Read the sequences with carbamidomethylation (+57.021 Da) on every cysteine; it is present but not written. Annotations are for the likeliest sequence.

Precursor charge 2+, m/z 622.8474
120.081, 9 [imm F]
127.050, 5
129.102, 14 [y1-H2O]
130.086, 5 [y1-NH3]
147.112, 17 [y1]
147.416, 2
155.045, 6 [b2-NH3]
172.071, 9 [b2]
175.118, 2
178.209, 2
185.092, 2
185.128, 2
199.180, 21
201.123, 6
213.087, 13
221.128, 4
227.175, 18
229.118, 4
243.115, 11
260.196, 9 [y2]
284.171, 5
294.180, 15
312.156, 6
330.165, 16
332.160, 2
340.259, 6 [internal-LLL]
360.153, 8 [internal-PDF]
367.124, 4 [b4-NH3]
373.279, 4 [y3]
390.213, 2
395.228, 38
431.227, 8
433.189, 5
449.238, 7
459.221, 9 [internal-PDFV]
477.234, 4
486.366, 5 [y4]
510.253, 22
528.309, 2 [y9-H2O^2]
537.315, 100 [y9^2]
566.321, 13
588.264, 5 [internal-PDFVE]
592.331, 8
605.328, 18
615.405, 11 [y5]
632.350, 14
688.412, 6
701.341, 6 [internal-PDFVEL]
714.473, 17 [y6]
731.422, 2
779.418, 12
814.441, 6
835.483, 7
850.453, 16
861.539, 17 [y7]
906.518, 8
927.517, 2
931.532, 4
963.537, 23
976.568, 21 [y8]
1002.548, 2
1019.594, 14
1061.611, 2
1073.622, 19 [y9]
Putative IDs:
#1 GNPDFVELLLK	99%
Calculated monoisotopic mass: 1243.6812 Da; Mass error: -0.8 ppm; Intensity explained: 45%; Bonds covered: 9 of 10; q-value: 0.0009; Order taken from the database: G1-N2

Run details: Sample conditions: run type: standard; material: synthetic tryptic peptide pool. Which instrument and fragmentation? Orbitrap Fusion ETD and HCD. The peptides are synthetic standards.